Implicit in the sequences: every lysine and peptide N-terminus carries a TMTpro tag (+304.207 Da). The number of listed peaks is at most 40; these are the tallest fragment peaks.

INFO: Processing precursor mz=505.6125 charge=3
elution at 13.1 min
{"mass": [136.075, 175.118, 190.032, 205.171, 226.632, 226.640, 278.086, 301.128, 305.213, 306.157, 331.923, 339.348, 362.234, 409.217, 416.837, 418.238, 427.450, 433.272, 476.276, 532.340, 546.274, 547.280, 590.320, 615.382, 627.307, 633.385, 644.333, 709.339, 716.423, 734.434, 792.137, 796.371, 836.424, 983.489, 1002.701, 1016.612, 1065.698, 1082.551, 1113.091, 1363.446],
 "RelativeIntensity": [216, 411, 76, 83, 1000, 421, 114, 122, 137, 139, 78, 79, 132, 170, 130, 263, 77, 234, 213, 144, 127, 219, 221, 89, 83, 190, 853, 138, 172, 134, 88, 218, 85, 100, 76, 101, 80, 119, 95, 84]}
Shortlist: {"QVTTHPEAATR": "99%"}
Modifications: only the fixed ones | Formula: C58[13C]7H108N18[15N]2O21 | Share of listed intensity explained: 42% | Bonds covered: 8 of 10 | Protein match: Xin actin-binding repeat-containing protein 2 (Xirp2, Q4U4S6) | Location: 2823-2833 | Organism: Mus musculus | Neutral mass: 1513.816 Da | Order not fixed by the main ion series: A8-T10
Fragment annotation: y1 (175.12) | intact tag (305.21) | y4 (418.24) | b1 (433.27) | b2 (532.34) | y5 (547.28) | b3-H2O (615.38) | y6-NH3 (627.31) | b3 (633.39) | y6 (644.33) | b4-H2O (716.42) | b4 (734.43) | y9 (983.49) | y10 (1082.55)

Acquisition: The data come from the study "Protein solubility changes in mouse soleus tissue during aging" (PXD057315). In terms of species, the sample is from Mus musculus. Sample conditions: run type: fraction series; material: soleus muscle; fraction: 42. Digestion was done with trypsin. Fragmentation: HCD; instrument: Orbitrap Exploris 480.